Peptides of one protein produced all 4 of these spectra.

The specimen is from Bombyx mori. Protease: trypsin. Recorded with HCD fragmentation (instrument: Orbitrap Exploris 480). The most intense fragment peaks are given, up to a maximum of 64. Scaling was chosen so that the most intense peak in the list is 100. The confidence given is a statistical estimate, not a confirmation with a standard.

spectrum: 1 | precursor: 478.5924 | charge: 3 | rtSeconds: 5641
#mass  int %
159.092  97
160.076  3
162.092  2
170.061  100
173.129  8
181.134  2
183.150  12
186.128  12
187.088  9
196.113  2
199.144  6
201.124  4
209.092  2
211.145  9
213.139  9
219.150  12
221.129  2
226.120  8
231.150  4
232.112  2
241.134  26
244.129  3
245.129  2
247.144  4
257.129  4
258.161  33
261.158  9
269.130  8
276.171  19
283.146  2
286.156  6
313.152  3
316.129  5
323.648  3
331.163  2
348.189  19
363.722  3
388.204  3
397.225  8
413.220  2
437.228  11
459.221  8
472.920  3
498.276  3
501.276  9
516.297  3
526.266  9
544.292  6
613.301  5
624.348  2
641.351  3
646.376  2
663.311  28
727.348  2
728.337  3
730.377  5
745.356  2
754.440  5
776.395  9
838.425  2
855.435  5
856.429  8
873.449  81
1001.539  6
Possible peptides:
1. WVFKPLWESNK - 0.99
Fragment assignments: 159.092 -> immonium W, 183.150 -> PL-CO internal, 211.145 -> PL internal, 219.150 -> VF-CO internal, 244.129 -> y2-NH3, 247.144 -> VF internal, 258.161 -> a2, 261.158 -> y2, 276.171 -> FK internal, 286.156 -> b2, 316.129 -> WE internal, 323.648 -> y5-NH3²⁺, 331.163 -> y3-NH3, 348.189 -> y3, 397.225 -> PLW internal, 437.228 -> y7²⁺, 459.221 -> y4-H2O, 472.920 -> parent-NH3³⁺, 501.276 -> y8²⁺, 526.266 -> PLWE internal, 544.292 -> b4-NH3, 613.301 -> PLWES internal, 624.348 -> y10²⁺, 641.351 -> b5-NH3, 663.311 -> y5, 727.348 -> PLWESN internal, 776.395 -> y6, 855.435 -> y7-H2O, 856.429 -> y7-NH3, 873.449 -> y7, 1001.539 -> y8

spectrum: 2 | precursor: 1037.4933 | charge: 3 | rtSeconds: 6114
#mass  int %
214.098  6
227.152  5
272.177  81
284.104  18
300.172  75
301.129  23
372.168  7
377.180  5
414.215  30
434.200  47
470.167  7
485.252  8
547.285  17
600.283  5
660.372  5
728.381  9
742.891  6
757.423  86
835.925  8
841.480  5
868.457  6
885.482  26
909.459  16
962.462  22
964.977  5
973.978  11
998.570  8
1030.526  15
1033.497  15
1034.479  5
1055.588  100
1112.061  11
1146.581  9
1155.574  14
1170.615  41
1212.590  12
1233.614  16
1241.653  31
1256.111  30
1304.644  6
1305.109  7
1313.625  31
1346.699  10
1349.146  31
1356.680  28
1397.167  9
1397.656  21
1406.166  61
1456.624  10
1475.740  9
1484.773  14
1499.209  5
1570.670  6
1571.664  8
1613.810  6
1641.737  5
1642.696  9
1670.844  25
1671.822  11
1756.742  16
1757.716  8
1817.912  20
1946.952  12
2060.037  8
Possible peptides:
1. IWNADSNSYLEFGEKDAN(+0.98)GIQPLIGSDR - 0.99
Fragment assignments: 272.177 -> a2, 300.172 -> b2, 301.129 -> WN internal, 372.168 -> WNA internal, 377.180 -> y3, 414.215 -> b3, 434.200 -> y4, 485.252 -> b4, 547.285 -> y5, 600.283 -> b5, 660.372 -> y6, 742.891 -> y14²⁺, 757.423 -> y7, 835.925 -> y16²⁺, 868.457 -> y8-NH3, 885.482 -> y8, 909.459 -> y17²⁺, 964.977 -> y18-H2O²⁺, 973.978 -> y18²⁺, 998.570 -> y9, 1030.526 -> y19²⁺, 1055.588 -> y10, 1112.061 -> y20²⁺, 1155.574 -> y21²⁺, 1170.615 -> y11, 1212.590 -> y22²⁺, 1241.653 -> y12, 1256.111 -> y23²⁺, 1305.109 -> y24-NH3²⁺, 1313.625 -> y24²⁺, 1349.146 -> y25²⁺, 1356.680 -> y13, 1397.167 -> y26-H2O²⁺, 1397.656 -> y26-NH3²⁺, 1406.166 -> y26²⁺, 1484.773 -> y14, 1499.209 -> y27²⁺, 1613.810 -> y15, 1670.844 -> y16, 1817.912 -> y17, 1946.952 -> y18, 2060.037 -> y19

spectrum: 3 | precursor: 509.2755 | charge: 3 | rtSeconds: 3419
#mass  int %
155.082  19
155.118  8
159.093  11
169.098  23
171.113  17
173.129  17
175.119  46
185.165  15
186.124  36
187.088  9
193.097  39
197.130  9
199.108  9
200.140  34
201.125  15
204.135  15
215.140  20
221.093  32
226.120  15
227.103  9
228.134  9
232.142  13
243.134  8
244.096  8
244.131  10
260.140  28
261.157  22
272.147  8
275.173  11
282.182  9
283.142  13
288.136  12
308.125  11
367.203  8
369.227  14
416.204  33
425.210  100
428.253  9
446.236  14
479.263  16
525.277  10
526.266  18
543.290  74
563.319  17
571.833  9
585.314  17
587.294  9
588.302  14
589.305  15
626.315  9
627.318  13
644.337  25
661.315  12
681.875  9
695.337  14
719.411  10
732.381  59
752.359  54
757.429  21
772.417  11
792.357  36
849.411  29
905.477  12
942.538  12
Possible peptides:
1. YGYSIK(+57.02)LTPGQNK - 0.90
Fragment assignments: 193.097 -> a2, 221.093 -> b2, 244.131 -> y2-NH3, 261.157 -> y2, 272.147 -> y5²⁺, 283.142 -> PGQ internal, 308.125 -> GYS internal, 446.236 -> y4, 526.266 -> y5-NH3, 543.290 -> y5, 563.319 -> y10-NH3²⁺, 571.833 -> y10²⁺, 627.318 -> y6-NH3, 644.337 -> y6, 681.875 -> y12²⁺, 752.359 -> b6-NH3, 757.429 -> y7, 942.538 -> y8

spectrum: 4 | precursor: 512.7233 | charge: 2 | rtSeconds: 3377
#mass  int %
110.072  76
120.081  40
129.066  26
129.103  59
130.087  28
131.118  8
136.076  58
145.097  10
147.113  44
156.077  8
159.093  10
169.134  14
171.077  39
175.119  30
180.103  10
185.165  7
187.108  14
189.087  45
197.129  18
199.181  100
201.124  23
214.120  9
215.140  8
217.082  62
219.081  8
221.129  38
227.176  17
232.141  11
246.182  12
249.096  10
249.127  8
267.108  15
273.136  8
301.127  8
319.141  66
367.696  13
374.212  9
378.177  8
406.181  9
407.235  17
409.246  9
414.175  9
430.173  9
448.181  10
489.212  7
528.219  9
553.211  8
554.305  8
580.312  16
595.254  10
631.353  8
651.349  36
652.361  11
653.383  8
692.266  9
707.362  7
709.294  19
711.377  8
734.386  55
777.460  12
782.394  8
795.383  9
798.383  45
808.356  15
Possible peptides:
1. TDVNFEHY - 0.99
Fragment assignments: 110.072 -> immonium H, 120.081 -> immonium F, 136.076 -> immonium Y, 189.087 -> a2, 217.082 -> b2, 301.127 -> y2-H2O, 319.141 -> y2, 414.175 -> FEH internal, 430.173 -> y3-H2O, 448.181 -> y3, 528.219 -> NFEH internal, 595.254 -> y4, 692.266 -> y5-NH3, 709.294 -> y5, 808.356 -> y6

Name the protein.
30K protein 24 (101735775, H9B457).

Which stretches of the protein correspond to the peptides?
YGYSIKLTPGQNK (106-118), WVFKPLWESNK (133-143), IWNADSNSYLEFGEKDANGIQPLIGSDR (148-175), TDVNFEHY (230-237).

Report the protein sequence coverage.
60 of 244 residues, which is 25%.